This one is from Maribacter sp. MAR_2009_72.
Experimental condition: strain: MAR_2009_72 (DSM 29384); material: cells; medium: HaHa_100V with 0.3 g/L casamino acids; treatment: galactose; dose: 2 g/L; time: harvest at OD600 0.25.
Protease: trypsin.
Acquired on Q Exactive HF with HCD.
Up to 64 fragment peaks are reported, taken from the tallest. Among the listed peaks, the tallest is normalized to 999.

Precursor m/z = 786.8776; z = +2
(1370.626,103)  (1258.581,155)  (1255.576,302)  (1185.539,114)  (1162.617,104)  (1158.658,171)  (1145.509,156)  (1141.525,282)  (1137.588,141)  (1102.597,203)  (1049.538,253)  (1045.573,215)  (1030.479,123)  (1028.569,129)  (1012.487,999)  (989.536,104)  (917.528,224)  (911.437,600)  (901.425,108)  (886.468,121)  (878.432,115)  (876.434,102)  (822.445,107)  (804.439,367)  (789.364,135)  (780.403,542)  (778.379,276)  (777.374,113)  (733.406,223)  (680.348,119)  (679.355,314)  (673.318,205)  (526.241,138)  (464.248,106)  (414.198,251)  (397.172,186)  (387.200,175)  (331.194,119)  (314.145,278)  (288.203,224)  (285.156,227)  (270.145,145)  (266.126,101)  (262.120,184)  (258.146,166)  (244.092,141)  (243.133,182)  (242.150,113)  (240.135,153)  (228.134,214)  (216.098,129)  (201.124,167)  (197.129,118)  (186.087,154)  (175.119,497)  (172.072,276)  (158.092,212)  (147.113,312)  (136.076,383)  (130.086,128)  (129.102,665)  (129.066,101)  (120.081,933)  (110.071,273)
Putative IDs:
  LGFNETMTNNYLR (prob. 0.99)
Modifications: none | Theoretical neutral mass: 1571.7402 Da | Error: +0.3 ppm | Matched intensity: 38% | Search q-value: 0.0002 | Precursor neutral mass: 1571.741 Da | Residues the ladder does not order: L1-F3, N9-Y11
Labelled peaks:
* 1012.487 = y8
* 120.081 = Imm-F
* 911.437 = y7
* 780.403 = y6
* 175.119 = y1
* 136.076 = Imm-Y
* 679.355 = y5
* 1255.576 = y10
* 1141.525 = y9
* 778.379 = p-NH3++
* 288.203 = y2
* 158.092 = y1-NH3
Likely interfering peptide: NAQIDELDFSYEK [z=2] - y1 147.113, b2 186.087, b3 314.145, y5 673.318, y7 901.425, y8 1030.479, y10 1258.581